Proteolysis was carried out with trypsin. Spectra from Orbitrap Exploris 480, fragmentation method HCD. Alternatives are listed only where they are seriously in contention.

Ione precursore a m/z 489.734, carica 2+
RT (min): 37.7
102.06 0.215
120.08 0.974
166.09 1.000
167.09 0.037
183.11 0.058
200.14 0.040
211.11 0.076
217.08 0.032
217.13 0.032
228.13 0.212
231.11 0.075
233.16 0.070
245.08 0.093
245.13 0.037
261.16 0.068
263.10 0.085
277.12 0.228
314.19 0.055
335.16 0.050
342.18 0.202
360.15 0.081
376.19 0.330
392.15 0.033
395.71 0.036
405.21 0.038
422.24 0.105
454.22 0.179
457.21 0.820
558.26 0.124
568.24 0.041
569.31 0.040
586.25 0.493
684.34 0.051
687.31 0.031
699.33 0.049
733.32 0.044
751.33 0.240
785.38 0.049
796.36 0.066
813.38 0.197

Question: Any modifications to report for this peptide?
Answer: No, nothing to report.

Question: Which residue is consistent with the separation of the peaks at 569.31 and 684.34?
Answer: Gap of 115.03 observed, consistent with residue mass 115.03 for aspartate (D).

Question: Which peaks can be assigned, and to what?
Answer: 166.09 (y1 +F), 751.33 (y6), 228.13 (b2 +IN), 422.24 (b4 +PP), 569.31 (b5 +F), 684.34 (b6 +D), 813.38 (b7 +E), 277.12 (y2-H2O), 392.15 (y3-H2O), 733.32 (y6-H2O), 211.11 (b2-NH3), 405.21 (b4-NH3), 796.36 (b7-NH3), 200.14 (a2), 785.38 (a7), 217.08 (int. DE-CO), 217.13 (int. PF-CO), 245.08 (int. DE), 245.13 (int. PF), 263.10 (int. FD), 342.18 (int. PPF), 457.21 (int. PPFD), 586.25 (int. PPFDE), 102.06 (imm(E)), 120.08 (imm(F)), 167.09 (y1 13C)

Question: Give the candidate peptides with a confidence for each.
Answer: INPPFDEF
Reliability: very strong

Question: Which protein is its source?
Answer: sulfate adenylyltransferase (SAMN02745218_02692, A0A1M5D1D0, Desulfofundulus australicus), residues 163 to 170; it is shared, with other genes numbering 1.